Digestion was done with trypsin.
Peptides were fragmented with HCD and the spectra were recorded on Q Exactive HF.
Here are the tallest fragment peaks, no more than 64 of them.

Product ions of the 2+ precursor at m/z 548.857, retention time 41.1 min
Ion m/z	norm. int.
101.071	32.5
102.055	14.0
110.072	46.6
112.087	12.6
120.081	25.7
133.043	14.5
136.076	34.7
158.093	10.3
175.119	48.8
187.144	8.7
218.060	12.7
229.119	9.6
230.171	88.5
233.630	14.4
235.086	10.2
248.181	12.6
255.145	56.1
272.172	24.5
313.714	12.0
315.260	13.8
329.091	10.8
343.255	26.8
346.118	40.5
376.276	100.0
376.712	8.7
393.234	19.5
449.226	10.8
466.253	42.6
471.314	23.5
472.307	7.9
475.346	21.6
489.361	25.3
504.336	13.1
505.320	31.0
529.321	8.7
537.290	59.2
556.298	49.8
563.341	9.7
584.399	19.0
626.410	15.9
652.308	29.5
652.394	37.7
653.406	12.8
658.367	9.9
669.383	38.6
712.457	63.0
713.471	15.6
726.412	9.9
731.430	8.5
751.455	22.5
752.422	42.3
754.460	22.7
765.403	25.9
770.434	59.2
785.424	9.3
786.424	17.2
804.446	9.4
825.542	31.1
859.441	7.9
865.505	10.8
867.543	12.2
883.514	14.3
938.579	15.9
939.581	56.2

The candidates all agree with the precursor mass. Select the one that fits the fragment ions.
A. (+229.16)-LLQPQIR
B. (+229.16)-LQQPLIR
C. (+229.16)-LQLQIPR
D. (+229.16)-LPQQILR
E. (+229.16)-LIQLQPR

(+229.16)-LQLQIPR, listed as C. Matched b and y ions stand at 4 for A, 5 for B, 8 for C, 3 for D and 6 for E.

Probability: 0.99
Ions assigned:
mz,ion
175.12,y1
272.17,y2
754.46,y6
343.26,b1
471.31,b2
584.40,b3
712.46,b4
825.54,b5
158.09,y1-NH3
255.15,y2-NH3
315.26,a1
101.07,immonium Q
112.09,immonium R-NH3
230.17,cleaved tag